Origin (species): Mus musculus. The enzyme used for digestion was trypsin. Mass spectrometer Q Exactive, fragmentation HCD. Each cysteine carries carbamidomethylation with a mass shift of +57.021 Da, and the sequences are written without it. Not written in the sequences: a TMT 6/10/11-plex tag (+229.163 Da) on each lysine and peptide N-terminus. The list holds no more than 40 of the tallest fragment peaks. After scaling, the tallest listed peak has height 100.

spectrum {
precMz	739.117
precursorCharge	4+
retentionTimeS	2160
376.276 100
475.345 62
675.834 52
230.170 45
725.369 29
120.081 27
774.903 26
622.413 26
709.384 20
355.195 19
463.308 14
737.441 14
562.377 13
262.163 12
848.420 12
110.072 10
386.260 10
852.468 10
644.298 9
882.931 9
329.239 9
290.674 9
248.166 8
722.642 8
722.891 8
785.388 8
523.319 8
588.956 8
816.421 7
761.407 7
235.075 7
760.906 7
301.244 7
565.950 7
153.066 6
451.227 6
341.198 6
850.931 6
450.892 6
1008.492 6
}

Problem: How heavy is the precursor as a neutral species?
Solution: That works out to 2952.439 Da: (m/z − 1.00728) × 4.

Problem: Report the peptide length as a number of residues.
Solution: 23 amino acid residues.

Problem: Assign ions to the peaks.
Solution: 376.276 = y1 +K, 475.345 = y2 +V, 622.413 = y3 +F, 737.441 = y4 +D, 852.468 = y5 +D, 329.239 = b1 +V, 386.260 = b2 +G, 523.319 = b3 +H, 262.163 = b3++, 290.674 = b4++ +G, 709.384 = b5 +E, 355.195 = b5++, 1008.492 = b8 +PSD, 675.834 = b11++ +RAD, 450.892 = b11+++, 725.369 = b12++ +V, 774.903 = b13++ +V, 848.420 = b14++ +M(ox), 565.950 = b14+++, 882.931 = b15-H2O++, 301.244 = a1, 235.075 = int M(ox)S, 110.072 = H immonium, 120.081 = F immonium, 230.170 = cleaved tag, 451.227 = b11+++ isotope

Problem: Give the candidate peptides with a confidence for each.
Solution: VGHGEPSDRADVVM(ox)SM(ox)ATDDFVK [almost certain, 99%]

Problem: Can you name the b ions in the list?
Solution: b1, b2, b3, b4, b5, b8, b11, b12, b13 and b14.

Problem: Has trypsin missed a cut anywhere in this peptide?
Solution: 1 missed, following R9.

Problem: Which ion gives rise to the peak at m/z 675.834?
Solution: The peak at m/z 675.834 comes from b11++, that is, the first 11 residues (VGHGEPSDRAD), charge 2+.

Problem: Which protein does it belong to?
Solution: Hydroxysteroid dehydrogenase-like protein 2 (Hsdl2, Q2TPA8), residues 428 to 450.